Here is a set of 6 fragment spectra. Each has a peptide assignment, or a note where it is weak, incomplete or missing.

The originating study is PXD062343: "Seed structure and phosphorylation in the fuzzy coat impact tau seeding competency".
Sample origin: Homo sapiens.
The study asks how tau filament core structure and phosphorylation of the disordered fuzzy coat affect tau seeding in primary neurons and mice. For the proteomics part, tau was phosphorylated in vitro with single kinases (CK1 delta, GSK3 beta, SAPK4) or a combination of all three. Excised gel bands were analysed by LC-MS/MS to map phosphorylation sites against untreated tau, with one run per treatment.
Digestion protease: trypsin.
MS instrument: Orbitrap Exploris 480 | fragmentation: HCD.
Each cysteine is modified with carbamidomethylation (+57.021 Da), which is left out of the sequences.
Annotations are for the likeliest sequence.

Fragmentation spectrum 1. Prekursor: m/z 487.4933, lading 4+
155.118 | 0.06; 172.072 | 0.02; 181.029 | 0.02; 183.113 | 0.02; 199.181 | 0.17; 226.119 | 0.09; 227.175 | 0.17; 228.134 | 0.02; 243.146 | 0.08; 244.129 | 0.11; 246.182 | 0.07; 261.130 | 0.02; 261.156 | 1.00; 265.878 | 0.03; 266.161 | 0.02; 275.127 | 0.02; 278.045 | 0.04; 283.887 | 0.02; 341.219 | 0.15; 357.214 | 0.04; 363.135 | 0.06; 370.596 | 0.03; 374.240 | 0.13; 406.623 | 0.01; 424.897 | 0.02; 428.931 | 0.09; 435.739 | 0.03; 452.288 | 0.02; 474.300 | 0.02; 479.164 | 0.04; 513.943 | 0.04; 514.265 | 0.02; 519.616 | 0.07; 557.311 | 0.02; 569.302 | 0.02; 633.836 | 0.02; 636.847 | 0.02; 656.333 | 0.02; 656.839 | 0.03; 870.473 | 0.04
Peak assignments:
b2 +IF 261.156
b3 +I 374.240
b11++ 656.333
y2-NH3 244.129
y3-NH3 357.214
b2-H2O 243.146
int. LN 228.134
ID: IFITM[Oxidation]MSESVRMMLNK
How sure: 0.25
Next best: IFITMM[Oxidation]SESVRMMLNK (prob. 0.25)
Localization is not certain.

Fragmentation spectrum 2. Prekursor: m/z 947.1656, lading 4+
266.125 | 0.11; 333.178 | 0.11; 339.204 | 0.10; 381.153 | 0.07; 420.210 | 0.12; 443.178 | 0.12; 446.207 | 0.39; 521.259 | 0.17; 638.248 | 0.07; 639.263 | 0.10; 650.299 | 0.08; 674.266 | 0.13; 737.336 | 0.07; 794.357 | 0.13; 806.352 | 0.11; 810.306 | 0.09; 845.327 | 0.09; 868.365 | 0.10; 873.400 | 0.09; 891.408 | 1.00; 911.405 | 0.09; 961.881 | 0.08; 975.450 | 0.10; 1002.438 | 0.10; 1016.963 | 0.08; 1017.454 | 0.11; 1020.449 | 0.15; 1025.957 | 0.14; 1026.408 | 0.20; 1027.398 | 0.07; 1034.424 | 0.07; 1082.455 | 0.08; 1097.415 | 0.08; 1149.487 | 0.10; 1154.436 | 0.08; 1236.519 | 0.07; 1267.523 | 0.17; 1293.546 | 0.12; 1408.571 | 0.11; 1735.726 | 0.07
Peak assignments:
y17++ 1016.963
b16-H2O 1735.726
b16-H2O++ 868.365
ID: GCNIKGEDESWDFGTGAGFYVDATEDPWKTNYR
How sure: 0.35
Next best: TEDESLVENNDNIDEEAREELREQVYDAM[Oxidation]GEK (prob. 0.25)
More than one sequence is compatible with the scan.

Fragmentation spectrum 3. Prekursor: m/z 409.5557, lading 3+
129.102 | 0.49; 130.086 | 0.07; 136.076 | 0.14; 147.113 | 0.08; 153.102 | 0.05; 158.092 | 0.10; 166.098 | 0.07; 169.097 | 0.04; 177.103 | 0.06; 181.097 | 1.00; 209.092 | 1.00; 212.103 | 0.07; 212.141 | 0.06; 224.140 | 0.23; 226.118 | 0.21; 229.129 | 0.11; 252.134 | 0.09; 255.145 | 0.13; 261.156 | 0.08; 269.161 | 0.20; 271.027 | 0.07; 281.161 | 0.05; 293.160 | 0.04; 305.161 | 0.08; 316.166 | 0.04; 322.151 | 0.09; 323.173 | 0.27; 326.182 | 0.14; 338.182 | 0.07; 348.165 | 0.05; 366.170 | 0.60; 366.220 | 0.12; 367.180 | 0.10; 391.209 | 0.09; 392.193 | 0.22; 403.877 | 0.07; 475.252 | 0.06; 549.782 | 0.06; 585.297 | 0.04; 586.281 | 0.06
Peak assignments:
y1 +K 147.113
y2 +N 261.156
y4 +DV 475.252
y9++ 549.782
y1-H2O 129.102
y1-NH3 130.086
y5-H2O 585.297
y5-NH3 586.281
b2-NH3 169.097
b3-NH3 316.166
b3-H2O++ 158.092
precursor-NH3+++ 403.877
immonium Y 136.076
ID: KGFYKQDVNK
How sure: 0.90

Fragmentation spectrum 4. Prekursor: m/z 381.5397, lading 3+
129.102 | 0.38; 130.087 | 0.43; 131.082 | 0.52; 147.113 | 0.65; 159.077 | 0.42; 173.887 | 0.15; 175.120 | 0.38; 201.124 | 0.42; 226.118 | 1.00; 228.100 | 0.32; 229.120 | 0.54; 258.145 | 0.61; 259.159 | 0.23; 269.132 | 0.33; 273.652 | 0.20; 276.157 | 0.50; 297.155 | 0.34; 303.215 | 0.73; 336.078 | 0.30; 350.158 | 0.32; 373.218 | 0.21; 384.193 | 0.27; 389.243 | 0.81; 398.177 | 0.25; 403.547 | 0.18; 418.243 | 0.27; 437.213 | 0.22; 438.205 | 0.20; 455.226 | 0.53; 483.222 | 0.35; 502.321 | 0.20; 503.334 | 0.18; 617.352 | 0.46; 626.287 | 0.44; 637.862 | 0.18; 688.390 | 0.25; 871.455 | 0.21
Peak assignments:
y1 +K 147.113
y2 +E 276.157
y3 +L 389.243
y4 +L 502.321
y5 +D 617.352
y6 +A 688.390
b2 +AS 159.077
b4 +PQ 384.193
b5 +A 455.226
y1-H2O 129.102
y1-NH3 130.087
y2-H2O 258.145
b5-H2O 437.213
a2 131.082
int. DL-CO 201.124
int. PQ 226.118
int. DL 229.120
int. PQA 297.155
int. PQAAD 483.222
ID: ASPQAADLLEK
How sure: 0.99

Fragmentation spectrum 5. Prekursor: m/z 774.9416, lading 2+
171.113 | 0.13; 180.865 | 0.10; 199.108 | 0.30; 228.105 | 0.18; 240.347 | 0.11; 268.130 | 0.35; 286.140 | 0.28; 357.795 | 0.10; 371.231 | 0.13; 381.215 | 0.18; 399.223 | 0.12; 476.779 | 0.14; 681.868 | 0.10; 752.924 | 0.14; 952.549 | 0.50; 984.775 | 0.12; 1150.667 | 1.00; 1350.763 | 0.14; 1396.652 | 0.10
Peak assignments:
y8 952.549
y8++ 476.779
y10 +PT 1150.667
y12 +SL 1350.763
b2 +TP 199.108
b3 +S 286.140
b4 +L 399.223
b3-H2O 268.130
b4-H2O 381.215
a2 171.113
a4 371.231
ID: TPSLPTPPTREPKK
How sure: 0.90

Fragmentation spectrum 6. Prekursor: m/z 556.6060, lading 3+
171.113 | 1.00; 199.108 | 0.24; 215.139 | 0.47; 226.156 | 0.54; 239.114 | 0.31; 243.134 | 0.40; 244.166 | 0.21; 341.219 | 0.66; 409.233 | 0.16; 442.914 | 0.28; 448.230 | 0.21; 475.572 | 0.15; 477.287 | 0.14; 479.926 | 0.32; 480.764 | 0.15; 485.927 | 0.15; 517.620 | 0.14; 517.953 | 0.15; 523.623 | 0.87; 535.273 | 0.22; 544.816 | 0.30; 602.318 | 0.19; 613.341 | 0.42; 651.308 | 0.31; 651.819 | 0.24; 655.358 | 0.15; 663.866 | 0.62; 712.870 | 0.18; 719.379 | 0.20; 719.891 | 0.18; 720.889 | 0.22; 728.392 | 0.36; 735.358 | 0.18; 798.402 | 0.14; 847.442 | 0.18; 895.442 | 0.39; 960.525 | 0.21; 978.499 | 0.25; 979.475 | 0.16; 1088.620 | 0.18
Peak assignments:
y2 +PK 244.166
y3 +P 341.219
y3++ 171.113
y8 798.402
y9++ +P 448.230
y12++ +PKT[Phospho] 651.308
y14++ +PA 735.358
b2 +TP 199.108
y2-H2O 226.156
y10-H3PO4 978.499
y12-H3PO4++ 602.318
ID: TPPAPKT[Phospho]PPSSGEPPK
How sure: 0.90